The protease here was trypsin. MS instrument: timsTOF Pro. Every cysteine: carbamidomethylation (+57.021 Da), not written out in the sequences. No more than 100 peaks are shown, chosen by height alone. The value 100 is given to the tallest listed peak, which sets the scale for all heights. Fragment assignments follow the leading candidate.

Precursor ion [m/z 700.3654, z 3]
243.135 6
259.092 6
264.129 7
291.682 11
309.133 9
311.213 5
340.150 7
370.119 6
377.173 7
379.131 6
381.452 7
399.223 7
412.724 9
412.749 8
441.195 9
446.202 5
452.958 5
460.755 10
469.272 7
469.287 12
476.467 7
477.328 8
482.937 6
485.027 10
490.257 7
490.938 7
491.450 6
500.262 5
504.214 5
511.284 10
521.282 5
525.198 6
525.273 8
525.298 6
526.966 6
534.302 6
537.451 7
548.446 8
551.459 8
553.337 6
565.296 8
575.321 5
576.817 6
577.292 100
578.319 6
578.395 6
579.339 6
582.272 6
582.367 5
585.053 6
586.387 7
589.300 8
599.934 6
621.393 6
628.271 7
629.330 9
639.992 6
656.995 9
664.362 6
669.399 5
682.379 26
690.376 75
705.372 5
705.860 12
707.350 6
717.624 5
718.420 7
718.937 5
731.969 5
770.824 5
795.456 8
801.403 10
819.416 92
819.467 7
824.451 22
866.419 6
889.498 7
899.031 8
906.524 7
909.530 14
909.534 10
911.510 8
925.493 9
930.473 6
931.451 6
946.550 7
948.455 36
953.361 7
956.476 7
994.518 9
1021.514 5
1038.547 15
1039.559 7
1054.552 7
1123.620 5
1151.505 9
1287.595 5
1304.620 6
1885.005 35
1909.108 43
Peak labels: internal-EI 243.135; internal-EE 259.092; y4 490.257; b5 553.337; y5 577.292; b6-H2O 664.362; b6 682.379; y6 690.376; b12 2+ 705.372; b7 795.456; y7-H2O 801.403; y7 819.416; y8-NH3 931.451; y8 948.455; b9-NH3 1021.514; b9 1038.547; b9 isotope 1039.559; y11-NH3 1287.595; y11 1304.620; y16 1885.005
Candidate sequences: {"VDPIKEIENLEEISTVDR": "confident, 99%"}
Monoisotopic mass: 2098.0794 Da | Share of listed intensity explained: 43% | Bond coverage: 10 of 17 | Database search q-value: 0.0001 | Measured neutral mass: 2098.074 Da